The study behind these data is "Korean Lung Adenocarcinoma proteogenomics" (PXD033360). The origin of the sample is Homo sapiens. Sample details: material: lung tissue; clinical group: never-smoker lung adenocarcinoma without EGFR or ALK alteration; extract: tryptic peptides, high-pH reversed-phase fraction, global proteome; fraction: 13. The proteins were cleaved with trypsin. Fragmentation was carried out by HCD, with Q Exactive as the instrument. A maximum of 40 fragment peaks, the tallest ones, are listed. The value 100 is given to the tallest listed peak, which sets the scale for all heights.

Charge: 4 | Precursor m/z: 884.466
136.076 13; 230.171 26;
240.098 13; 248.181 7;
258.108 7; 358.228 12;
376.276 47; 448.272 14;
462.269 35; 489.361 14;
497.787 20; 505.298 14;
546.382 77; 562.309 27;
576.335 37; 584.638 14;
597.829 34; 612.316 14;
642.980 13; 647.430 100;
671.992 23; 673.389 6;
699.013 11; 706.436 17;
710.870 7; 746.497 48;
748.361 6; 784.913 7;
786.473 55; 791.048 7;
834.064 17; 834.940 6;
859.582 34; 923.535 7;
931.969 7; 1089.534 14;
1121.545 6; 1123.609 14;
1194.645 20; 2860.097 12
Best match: [TMT6plex]-QFAPIHAEAPEFM[Oxidation]EM[Oxidation]SVEQEILVTGIK[TMT6plex]
Est. probability: 99%
Modifications: a TMT 6/10/11-plex tag on the N-terminus, oxidation on M13, oxidation on M15 and a TMT 6/10/11-plex tag on K27
Elemental formula: C153[13C]8H254N34[15N]2O48S2
Theoretical neutral mass: 3533.8192 Da
Intensity explained: 76%
Bond coverage: 16 of 26
From protein: ATP synthase F(1) complex subunit beta, mitochondrial (ATP5F1B, P06576)
Matched peaks:
376.276 y(1)
489.361 y(2)
546.382 y(3)
647.430 y(4)
746.497 y(5)
859.582 y(6)
358.228 b(1)
505.298 b(2)
576.335 b(3)
673.389 b(4)
786.473 b(5)
923.535 b(6)
462.269 b(6)++
497.787 b(7)++
1123.609 b(8)
562.309 b(8)++
1194.645 b(9)
597.829 b(9)++
710.870 b(11)++
240.098 internal-EQ-H2O
258.108 internal-EQ
230.171 whole tag